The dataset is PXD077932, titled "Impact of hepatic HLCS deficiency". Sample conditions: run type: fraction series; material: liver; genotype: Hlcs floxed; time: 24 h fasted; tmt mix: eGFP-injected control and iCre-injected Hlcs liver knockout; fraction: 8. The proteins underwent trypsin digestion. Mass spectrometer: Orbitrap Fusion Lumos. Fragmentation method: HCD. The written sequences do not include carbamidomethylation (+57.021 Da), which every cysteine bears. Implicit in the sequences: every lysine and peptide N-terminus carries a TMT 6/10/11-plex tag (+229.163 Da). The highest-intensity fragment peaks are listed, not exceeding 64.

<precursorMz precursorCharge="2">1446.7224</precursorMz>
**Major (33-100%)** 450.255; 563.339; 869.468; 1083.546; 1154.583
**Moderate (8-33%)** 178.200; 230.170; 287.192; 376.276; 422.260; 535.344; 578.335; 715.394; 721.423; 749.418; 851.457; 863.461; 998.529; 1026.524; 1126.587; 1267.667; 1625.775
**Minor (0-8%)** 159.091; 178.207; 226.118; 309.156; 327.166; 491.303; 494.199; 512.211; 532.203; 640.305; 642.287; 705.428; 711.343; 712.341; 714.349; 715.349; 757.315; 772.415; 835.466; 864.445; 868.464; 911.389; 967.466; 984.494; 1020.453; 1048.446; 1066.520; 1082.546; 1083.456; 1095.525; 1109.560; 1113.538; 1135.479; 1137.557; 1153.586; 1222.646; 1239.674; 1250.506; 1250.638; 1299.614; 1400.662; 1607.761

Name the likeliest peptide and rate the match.
GYIWNYGAIPQTWEDPGHSDK
Confidence in the match: near certain, 99%
Other possibilities: nothing close

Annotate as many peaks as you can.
[(159.091, "immonium W"), (226.118, "int(PQ)"), (230.170, "cleaved tag"), (287.192, "b1"), (309.156, "int(PQT-H2O)"), (327.166, "int(PQT)"), (376.276, "y1"), (422.260, "a2"), (450.255, "b2"), (491.303, "y2"), (494.199, "int(PGHSD)"), (532.203, "int(TWED)"), (535.344, "a3"), (563.339, "b3"), (578.335, "y3"), (642.287, "int(PQTWE)"), (715.394, "y4"), (721.423, "a4"), (749.418, "b4"), (757.315, "int(PQTWED)"), (772.415, "y5"), (835.466, "a5"), (851.457, "y6-H2O"), (863.461, "b5"), (869.468, "y6"), (967.466, "y7-NH3"), (984.494, "y7"), (998.529, "a6"), (1026.524, "b6"), (1066.520, "b7-NH3"), (1083.546, "b7"), (1095.525, "y8-H2O"), (1113.538, "y8"), (1126.587, "a8"), (1137.557, "b8-NH3"), (1154.583, "b8"), (1239.674, "a9"), (1250.638, "b9-NH3"), (1267.667, "b9"), (1299.614, "y9"), (1400.662, "y10"), (1607.761, "y12-H2O"), (1625.775, "y12")]